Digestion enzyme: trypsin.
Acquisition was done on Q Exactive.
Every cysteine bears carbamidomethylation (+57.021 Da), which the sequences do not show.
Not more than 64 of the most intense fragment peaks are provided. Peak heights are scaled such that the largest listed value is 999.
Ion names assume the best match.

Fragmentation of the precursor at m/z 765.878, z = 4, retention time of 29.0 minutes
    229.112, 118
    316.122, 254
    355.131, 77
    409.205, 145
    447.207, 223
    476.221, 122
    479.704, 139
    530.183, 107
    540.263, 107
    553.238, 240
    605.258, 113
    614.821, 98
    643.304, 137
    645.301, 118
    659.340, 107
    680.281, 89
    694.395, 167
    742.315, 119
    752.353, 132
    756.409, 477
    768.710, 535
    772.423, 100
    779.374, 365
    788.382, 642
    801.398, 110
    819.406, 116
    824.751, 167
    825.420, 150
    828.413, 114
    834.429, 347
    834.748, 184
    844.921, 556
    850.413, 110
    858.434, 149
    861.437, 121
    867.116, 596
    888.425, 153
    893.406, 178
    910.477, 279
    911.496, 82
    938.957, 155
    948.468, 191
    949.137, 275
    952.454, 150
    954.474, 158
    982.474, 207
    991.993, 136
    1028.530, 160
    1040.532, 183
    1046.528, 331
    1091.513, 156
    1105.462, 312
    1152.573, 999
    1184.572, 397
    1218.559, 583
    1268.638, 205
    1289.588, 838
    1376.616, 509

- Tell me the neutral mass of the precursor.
  3059.483 Da, calculated as (m/z − 1.00728) × 4.

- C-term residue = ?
  A, that is, alanine.

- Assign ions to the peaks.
  1184.57: y11+; 643.30: y12++; 819.41: y23+++; 476.22: b4+; 605.26: b5+; 742.32: b6+; 479.70: b8++; 1105.46: b9+; 553.24: b9++; 1218.56: b10+; 1289.59: b11+; 645.30: b11++; 1376.62: b12+; 788.38: b14++; 844.92: b15++; 888.43: b16++; 938.96: b17++; 982.47: b18++; 1046.53: b19++; 1152.57: b21++; 768.71: b21+++; 867.12: b24+++; 948.47: b26+++; 540.26: y10-H2O++; 834.43: y16-NH3++; 779.37: b14-H2O++

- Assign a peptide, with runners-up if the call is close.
  SPYQEHTDFLASKALSTSKPDPVVEDQA - confident